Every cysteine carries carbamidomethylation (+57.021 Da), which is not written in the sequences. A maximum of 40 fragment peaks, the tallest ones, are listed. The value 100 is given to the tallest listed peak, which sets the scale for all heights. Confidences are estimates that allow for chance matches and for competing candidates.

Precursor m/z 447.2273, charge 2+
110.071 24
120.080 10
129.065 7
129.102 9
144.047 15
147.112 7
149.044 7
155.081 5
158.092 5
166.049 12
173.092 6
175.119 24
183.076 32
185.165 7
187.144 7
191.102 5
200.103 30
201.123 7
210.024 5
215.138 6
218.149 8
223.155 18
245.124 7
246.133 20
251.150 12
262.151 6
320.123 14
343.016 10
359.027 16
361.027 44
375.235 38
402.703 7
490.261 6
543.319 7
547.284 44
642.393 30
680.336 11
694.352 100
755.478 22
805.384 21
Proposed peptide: AQFGDISR
Confidence: secure
Alternatives: nothing close
Molecular formula: C38H60N12O13 | Calculated mass: 892.4403 Da | Share of listed intensity explained: 53% | Bond coverage: 6 of 7 | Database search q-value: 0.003 | Specificity: one end was not made by the enzyme
Explained peaks:
* 120.08 = immonium F
* 158.09 = y1-NH3
* 175.12 = y1
* 183.08 = b2-NH3
* 200.10 = b2
* 201.12 = int(IS)
* 245.12 = y2-NH3
* 262.15 = y2
* 320.12 = int(FGD)
* 375.24 = y3
* 402.70 = y7-H2O^2
* 490.26 = y4
* 547.28 = y5
* 694.35 = y6
* 805.38 = y7-NH3

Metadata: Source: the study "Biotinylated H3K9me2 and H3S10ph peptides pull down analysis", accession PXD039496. The origin of the sample is Mus musculus. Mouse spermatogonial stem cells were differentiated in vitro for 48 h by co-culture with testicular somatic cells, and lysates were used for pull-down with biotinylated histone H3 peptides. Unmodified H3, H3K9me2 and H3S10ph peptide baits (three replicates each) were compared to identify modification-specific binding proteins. The enzyme used for digestion was trypsin. Instrument of acquisition: Orbitrap Fusion Lumos. Where isotope peaks gave a fragment's charge, it was converted to its singly charged m/z.